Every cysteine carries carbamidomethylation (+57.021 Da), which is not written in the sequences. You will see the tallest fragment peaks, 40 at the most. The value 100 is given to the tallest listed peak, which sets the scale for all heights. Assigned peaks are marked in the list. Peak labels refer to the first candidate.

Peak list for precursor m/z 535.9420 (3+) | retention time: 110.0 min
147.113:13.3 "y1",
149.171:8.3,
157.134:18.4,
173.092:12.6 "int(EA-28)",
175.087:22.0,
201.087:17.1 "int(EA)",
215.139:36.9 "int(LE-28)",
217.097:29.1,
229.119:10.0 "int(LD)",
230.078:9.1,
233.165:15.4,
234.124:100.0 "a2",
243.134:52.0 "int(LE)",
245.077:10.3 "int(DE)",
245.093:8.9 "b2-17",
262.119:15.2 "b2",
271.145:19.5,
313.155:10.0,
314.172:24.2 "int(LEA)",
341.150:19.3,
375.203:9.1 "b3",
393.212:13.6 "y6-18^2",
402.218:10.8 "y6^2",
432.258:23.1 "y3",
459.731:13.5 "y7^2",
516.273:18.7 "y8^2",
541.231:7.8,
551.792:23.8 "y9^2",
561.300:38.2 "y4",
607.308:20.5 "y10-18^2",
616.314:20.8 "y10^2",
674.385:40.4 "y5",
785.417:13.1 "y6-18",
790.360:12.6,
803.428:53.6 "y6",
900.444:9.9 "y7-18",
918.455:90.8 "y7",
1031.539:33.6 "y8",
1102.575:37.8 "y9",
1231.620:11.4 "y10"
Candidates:
1. NFLEALDELEREK, 99%
PTMs: none; Formula: C70H112N18O25; Calculated monoisotopic mass: 1604.8046 Da; Precursor mass error: -0.3 ppm; Intensity explained: 82%; Measured neutral mass: 1604.804 Da

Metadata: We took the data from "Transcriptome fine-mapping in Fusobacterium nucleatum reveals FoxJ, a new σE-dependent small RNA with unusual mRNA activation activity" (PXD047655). The biological material was derived from Fusobacterium nucleatum subsp. nucleatum ATCC 23726. Experimental condition: strain: ATCC 23726; material: cells; genome: NZ_CP028109.1. Protein digestion was performed with trypsin. Measured on Orbitrap Fusion (HCD).